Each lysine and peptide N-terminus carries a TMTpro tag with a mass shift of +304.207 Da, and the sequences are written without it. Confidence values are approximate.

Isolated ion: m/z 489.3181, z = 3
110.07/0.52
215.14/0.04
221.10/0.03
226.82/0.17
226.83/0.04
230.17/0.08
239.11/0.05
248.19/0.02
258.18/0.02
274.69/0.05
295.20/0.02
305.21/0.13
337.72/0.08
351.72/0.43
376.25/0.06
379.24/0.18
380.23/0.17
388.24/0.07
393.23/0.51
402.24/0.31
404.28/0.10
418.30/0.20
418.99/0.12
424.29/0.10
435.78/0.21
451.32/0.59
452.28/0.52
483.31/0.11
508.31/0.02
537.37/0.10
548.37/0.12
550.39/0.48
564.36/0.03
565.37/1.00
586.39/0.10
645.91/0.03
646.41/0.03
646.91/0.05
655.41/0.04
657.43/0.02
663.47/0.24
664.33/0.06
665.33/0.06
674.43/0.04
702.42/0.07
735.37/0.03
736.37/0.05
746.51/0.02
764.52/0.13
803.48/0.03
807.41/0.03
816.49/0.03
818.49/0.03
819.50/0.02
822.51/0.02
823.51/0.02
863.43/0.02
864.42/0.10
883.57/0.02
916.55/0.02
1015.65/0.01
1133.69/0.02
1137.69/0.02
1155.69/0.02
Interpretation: FLHTLVK (99%)
PTMs: only the fixed ones
Explained intensity: 69%
Bonds covered: 6 of 6
Residues the ladder does not order: none
Identified fragments: y1 451.32, y2 550.39, y3 663.47, y4 764.52, b1 452.28, b2 565.37, b3 702.42, b3++ 351.72, b4 803.48, b4++ 402.24, b5 916.55, b6++ 508.31, y4-H2O 746.51, y5-H2O 883.57, b4-H2O++ 393.23, a1 424.29, a2 537.37, a3 674.43, p-H2O+++ 483.31, internal TL 215.14, internal HT-H2O 221.10, internal HT 239.11, immonium H 110.07, tag ion 305.21

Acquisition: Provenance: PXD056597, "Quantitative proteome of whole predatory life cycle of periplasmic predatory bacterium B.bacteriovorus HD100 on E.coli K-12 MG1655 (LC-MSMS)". Organism of origin: Bdellovibrio bacteriovorus HD100. The enzyme used for digestion was trypsin. MS/MS acquired on Orbitrap Fusion Lumos.